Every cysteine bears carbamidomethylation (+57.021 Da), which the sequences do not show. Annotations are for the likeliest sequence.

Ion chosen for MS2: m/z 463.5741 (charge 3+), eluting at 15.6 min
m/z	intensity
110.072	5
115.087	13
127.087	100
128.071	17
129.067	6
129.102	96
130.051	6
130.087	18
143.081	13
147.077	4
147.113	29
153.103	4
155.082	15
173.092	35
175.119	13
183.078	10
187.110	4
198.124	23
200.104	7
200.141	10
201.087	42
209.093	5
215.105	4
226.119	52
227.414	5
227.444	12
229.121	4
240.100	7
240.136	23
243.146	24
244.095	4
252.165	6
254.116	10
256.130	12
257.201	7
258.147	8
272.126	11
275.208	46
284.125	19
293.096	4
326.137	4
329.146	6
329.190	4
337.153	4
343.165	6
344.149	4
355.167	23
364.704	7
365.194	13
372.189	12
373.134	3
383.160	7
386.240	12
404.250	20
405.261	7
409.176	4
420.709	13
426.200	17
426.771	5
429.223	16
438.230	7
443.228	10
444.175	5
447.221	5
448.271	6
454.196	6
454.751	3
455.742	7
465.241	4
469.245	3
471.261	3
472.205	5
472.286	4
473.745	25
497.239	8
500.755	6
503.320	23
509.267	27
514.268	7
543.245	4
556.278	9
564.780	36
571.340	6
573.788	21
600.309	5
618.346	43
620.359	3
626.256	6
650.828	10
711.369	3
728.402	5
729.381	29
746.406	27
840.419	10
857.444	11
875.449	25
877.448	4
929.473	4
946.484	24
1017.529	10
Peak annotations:
mz,ion
129.102,y1-H2O
226.119,b2-NH3
275.208,y2
618.346,y5
201.087,internal EA
564.780,y10-H2O^2
173.092,internal EA-CO
147.113,y1
729.381,y6-NH3
509.267,y9^2
746.406,y6
875.449,y7
473.745,y8^2
243.146,b2
946.484,y8
240.136,internal EK-H2O
503.320,y4
355.167,b3-NH3
573.788,y10^2
404.250,y3
130.087,y1-NH3
426.200,b4-NH3
429.223,y7-H2O^2
115.087,internal AA-CO
365.194,y6-NH3^2
143.081,internal AA
372.189,b3
386.240,y3-H2O
857.444,y7-H2O
272.126,internal EAA
443.228,b4
183.078,internal EA-H2O
1017.529,y9
650.828,y11-NH3^2
254.116,internal EAA-H2O
258.147,internal EK
497.239,b5-NH3
438.230,y7^2
514.268,b5
364.704,y6-H2O^2
500.755,y9-NH3^2
252.165,y4^2
343.165,internal QDV
329.146,internal AEQ
472.205,internal EQDV
728.402,y6-H2O
444.175,internal AEQD
465.241,y8-NH3^2
929.473,y8-NH3
215.105,internal DV
244.095,internal QD
229.121,internal VE
373.134,internal EQD
Candidates:
  AK(carb)EAAEQDVEKK | 0.85
  (carb)-AKEAAEQDVEKK | 0.05
The site of the modification is ambiguous.
Calculated monoisotopic mass: 1387.6943 Da | Mass error: +4.4 ppm | Intensity explained: 69% | Bond coverage: 10 of 11 | Residues the ladder does not order: A1-K2

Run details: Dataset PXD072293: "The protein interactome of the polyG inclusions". The sample analysed here came from Homo sapiens. Experimental condition: strain: HEK293T; material: cells; genotype: nuclear polyG-EGFP overexpression; treatment: transfection with polyG-EGFP plasmid; time: 48 hours post transfection; extract: purified sarcosyl-insoluble inclusion fraction. The sample was digested using trypsin. Fragmentation by HCD; spectra measured on timsTOF Pro.